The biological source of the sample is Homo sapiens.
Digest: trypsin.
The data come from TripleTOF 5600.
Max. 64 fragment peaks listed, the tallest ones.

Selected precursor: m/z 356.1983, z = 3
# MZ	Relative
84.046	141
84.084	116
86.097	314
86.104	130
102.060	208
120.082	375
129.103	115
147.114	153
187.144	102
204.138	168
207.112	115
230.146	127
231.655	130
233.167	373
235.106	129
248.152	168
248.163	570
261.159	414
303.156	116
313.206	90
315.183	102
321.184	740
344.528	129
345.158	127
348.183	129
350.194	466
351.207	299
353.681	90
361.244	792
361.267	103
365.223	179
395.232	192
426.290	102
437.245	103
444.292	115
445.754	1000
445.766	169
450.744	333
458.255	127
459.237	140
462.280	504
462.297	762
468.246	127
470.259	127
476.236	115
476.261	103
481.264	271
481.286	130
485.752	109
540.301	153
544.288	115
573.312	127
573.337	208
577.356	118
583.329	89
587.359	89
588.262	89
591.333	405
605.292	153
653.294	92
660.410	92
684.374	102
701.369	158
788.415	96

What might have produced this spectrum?
IFSQETLTK
Estimated confidence: 0.99
Lower-ranked matches: none found

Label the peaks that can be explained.
imm. L/I 86.097 | imm. F 120.082 | y1-H2O 129.103 | y1 147.114 | a2 233.167 | y2 248.163 | b2 261.159 | prec-H2O(3+) 350.194 | y3 361.244 | y8-H2O(2+) 468.246 | b5-NH3 588.262 | y5 591.333 | b5 605.292 | y7-H2O 788.415

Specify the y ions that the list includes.
y1, y2, y3 and y5.